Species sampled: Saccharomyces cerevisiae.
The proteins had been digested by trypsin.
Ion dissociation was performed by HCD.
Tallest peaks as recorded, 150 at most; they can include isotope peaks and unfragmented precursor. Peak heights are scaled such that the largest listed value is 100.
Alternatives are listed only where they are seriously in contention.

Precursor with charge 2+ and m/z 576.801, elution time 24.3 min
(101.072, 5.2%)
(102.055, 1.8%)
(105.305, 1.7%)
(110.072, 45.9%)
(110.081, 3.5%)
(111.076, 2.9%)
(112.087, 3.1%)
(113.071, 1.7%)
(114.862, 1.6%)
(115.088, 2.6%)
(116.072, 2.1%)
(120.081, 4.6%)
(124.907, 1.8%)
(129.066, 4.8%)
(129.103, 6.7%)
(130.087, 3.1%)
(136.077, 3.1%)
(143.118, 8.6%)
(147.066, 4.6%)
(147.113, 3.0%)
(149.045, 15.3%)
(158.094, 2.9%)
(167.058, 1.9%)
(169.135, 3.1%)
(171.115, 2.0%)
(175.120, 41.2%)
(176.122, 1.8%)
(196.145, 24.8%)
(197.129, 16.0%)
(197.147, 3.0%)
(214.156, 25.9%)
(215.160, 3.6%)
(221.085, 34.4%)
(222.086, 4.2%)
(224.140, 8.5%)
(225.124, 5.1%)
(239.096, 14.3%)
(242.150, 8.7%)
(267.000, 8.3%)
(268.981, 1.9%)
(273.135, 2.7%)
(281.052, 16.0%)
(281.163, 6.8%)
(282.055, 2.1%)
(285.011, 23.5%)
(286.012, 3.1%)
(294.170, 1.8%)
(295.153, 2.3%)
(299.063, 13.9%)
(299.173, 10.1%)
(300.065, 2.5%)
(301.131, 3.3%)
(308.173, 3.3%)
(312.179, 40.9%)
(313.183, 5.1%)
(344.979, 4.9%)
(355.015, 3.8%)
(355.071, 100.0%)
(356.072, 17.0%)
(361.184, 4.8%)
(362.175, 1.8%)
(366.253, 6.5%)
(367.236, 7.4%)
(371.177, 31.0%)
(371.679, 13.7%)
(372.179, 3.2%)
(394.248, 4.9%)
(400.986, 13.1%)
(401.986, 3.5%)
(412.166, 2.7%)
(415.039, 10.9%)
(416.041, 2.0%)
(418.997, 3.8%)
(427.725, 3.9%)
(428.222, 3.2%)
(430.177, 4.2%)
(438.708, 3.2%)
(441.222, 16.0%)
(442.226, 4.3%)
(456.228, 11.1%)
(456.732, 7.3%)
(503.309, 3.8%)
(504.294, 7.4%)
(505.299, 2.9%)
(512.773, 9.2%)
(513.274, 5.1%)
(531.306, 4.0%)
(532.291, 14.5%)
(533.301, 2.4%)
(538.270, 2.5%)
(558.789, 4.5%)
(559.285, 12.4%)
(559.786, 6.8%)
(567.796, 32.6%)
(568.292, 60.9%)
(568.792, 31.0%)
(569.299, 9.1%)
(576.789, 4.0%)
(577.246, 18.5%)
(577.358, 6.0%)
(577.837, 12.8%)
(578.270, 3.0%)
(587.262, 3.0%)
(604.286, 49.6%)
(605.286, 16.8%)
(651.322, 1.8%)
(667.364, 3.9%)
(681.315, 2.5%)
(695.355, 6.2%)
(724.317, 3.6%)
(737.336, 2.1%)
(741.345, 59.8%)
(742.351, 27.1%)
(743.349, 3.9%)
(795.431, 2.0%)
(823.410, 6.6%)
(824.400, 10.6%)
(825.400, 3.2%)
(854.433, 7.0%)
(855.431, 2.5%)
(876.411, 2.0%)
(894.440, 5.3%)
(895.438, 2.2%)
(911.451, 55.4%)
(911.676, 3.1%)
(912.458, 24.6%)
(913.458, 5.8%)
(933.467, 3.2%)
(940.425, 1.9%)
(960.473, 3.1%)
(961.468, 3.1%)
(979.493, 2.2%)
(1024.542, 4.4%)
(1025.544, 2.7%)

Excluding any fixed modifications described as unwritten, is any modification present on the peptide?
No modification to report.

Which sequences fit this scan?
QLGIHYEHR - almost certain, 99%

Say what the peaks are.
ion	m/z
y1 +R	175.120
y2 +H	312.179
y3 +E	441.222
y4 +Y	604.286
y5 +H	741.345
y5++	371.177
y6 +I	854.433
y7 +G	911.451
y7++	456.228
y8 +L	1024.542
y8++	512.773
b2 +QL	242.150
b3 +G	299.173
y1-NH3	158.094
y2-H2O	294.170
y2-NH3	295.153
y4-NH3	587.262
y5-NH3	724.317
y5-H2O++	362.175
b2-H2O	224.140
b2-NH3	225.124
b3-H2O	281.163
b4-H2O	394.248
b5-H2O	531.306
b5-NH3	532.291
b6-NH3	695.355
b7-H2O	823.410
b7-NH3	824.400
b8-H2O	960.473
a1	101.072
a2	214.156
precursor-H2O++	567.796
precursor-NH3++	568.292
internal LG-CO	143.118
internal LG	171.115
internal HY-CO	273.135
internal HY	301.131
internal GIH	308.173
internal HYE-H2O	412.166
internal HYE	430.177
immonium E	102.055
immonium H	110.072
immonium R-NH3	112.087
immonium Y	136.077
immonium H iso1	111.076
y1 iso1	176.122
a2 iso1	215.160
y2 iso1	313.183
y5++ iso1	371.679
y5++ iso2	372.179
y3 iso1	442.226
y7++ iso1	456.732
y8++ iso1	513.274
precursor-NH3++ iso1	568.792
precursor-NH3++ iso2	569.299
y4 iso1	605.286
y5 iso1	742.351
y5 iso2	743.349
b7-NH3 iso1	825.400
y6 iso1	855.431
y7 iso1	912.458
y7 iso2	913.458
b8-H2O iso1	961.468
y8 iso1	1025.544

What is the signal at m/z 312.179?
That peak, m/z 312.179, is y2: the last 2 residues (HR), charge 1+.

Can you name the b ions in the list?
b2 and b3.

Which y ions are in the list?
y1, y2, y3, y4, y5, y6, y7 and y8.

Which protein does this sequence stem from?
Isocitrate dehydrogenase [NADP], mitochondrial (IDP1, P21954), residues 258 to 266.